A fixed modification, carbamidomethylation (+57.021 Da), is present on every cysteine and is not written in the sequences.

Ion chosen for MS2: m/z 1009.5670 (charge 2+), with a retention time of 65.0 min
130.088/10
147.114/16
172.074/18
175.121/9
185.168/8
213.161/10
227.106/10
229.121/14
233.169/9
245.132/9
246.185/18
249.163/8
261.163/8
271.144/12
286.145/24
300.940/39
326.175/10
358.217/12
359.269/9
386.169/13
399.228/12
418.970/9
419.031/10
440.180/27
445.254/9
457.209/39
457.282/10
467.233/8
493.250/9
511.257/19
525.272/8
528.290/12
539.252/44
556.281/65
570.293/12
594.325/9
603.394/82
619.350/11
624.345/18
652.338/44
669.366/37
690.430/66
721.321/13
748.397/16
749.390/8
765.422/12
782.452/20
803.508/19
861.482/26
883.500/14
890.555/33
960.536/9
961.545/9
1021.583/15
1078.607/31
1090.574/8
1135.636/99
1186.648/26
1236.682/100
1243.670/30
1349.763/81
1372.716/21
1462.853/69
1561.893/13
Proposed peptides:
#1 GNVDAVILTGGMSISPFLVK	0.99
Chemical formula: C91H152N22O27S
Error: +13.7 ppm
Explained intensity: 72%
Backbone bonds with an ion: 17 of 19
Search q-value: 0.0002
Protein: Probable butyrate kinase (buk, A0A2X0QIZ3)
Position in protein: 304-323
Organism: Brochothrix thermosphacta
Order taken from the database: G1-N2, P16-F17
Fragment annotation:
* 130.088 = y1-NH3
* 147.114 = y1
* 172.074 = b2
* 185.168 = internal VI-CO
* 213.161 = internal VI
* 233.169 = internal FL-CO
* 245.132 = internal PF
* 246.185 = y2
* 261.163 = internal FL
* 271.144 = b3
* 286.145 = internal VDA
* 358.217 = internal PFL
* 359.269 = y3
* 386.169 = b4
* 399.228 = internal DAVI
* 440.180 = b5-NH3
* 457.209 = b5
* 539.252 = b6-NH3
* 556.281 = b6
* 603.394 = y5
* 652.338 = b7-NH3
* 669.366 = b7
* 690.430 = y6
* 765.422 = b8-NH3
* 782.452 = b8
* 803.508 = y7
* 883.500 = b9
* 890.555 = y8
* 1021.583 = y9
* 1078.607 = y10
* 1135.636 = y11
* 1236.682 = y12
* 1349.763 = y13
* 1462.853 = y14

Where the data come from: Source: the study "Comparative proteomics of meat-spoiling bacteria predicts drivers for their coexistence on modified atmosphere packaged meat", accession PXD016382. The sample: material: bacterial cells; medium: meat simulation medium; time: exponential growth phase. Proteins were digested with trypsin. The fragmentation method was HCD, and the measurements were made on Q Exactive HF-X.